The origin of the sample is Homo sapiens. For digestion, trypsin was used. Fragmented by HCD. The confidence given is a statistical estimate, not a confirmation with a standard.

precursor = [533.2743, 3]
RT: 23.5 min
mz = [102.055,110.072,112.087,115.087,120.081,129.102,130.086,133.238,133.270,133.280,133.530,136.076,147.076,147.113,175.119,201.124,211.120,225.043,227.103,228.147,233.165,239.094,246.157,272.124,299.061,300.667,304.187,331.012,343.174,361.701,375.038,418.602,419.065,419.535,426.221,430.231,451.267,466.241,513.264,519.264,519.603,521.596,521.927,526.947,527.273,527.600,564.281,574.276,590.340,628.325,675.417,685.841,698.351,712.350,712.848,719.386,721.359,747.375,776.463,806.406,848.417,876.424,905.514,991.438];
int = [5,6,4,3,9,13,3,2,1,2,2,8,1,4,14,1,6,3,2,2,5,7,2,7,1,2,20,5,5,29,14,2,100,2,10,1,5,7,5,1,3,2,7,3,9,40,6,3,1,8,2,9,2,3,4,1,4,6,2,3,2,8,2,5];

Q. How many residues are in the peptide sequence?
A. Peptide length = 12 residues.

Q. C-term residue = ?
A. Arginine, written R.

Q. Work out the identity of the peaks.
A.
102.055: imm. E
112.087: imm. R-NH3
120.081: imm. F
136.076: imm. Y
175.119: y1
211.120: b2-NH3
228.147: b2
300.667: b5-H2O++
304.187: y4++
343.174: b3
361.701: y5++
426.221: y6++
451.267: y3
527.273: precursor-H2O+++
527.600: precursor-NH3+++
564.281: y8++
574.276: b9++
590.340: y4-NH3
628.325: y9++
685.841: y10++
712.350: b11++
712.848: b11++ iso1
719.386: a6
747.375: b6
876.424: b7
991.438: b8

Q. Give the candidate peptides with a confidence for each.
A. ARDKFEEDRIYR (confidence 99%)

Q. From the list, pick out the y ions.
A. y1, y3, y4, y5, y6, y8, y9 and y10.

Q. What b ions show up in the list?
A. b2, b3, b6, b7, b8, b9 and b11.

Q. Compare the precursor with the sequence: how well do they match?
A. From the calculated m/z, 533.2742, an error of +0.1 ppm follows.

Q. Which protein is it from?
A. Acetyl-CoA carboxylase 1 (ACACA, Q13085), residues 1360 to 1371.